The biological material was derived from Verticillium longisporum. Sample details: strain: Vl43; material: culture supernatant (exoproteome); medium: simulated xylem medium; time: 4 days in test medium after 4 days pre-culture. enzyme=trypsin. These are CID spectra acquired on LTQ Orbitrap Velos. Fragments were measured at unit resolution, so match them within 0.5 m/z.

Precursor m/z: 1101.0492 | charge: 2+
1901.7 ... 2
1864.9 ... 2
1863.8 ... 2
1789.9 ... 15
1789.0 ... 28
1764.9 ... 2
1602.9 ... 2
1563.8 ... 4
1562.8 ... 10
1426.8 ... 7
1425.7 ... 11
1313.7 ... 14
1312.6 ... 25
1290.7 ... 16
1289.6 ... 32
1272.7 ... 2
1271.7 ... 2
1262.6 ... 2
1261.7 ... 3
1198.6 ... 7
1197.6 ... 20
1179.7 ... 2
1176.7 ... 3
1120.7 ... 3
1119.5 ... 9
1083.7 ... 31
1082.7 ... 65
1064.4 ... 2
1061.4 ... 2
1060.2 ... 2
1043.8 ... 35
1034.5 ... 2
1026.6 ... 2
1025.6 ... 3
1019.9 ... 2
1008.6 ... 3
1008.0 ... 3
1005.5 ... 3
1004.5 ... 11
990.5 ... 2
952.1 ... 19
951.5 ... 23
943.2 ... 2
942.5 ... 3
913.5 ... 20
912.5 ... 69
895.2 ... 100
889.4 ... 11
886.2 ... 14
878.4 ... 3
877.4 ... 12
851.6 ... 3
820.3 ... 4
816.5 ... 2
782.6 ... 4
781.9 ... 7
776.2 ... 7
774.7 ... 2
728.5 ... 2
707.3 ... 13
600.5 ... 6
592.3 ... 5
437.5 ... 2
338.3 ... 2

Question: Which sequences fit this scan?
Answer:
#1 DAILPEHIDDGLPSQYVYR, 0.99

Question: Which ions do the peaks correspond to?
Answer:
600.5,y4
776.2,b7
781.9,y13 2+
886.2,y15-H2O 2+
889.4,b8
895.2,y15 2+
912.5,y7
913.5,y7 isotope
942.5,y16-H2O 2+
951.5,y16 2+
1004.5,b9
1005.5,b9 isotope
1008.0,y17 2+
1025.6,y8
1026.6,y8 isotope
1043.8,y18 2+
1082.7,y9
1083.7,y9 isotope
1119.5,b10
1120.7,b10 isotope
1176.7,b11
1197.6,y10
1198.6,y10 isotope
1261.7,a12
1271.7,b12-H2O
1272.7,b12-H2O isotope
1289.6,b12
1290.7,b12 isotope
1312.6,y11
1313.7,y11 isotope
1425.7,y12
1426.8,y12 isotope
1562.8,y13
1563.8,y13 isotope
1764.9,b16
1789.0,y15
1789.9,y15 isotope
1863.8,b17
1864.9,b17 isotope

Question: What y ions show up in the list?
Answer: y4, y7, y8, y9, y10, y11, y12, y13, y15, y16, y17 and y18.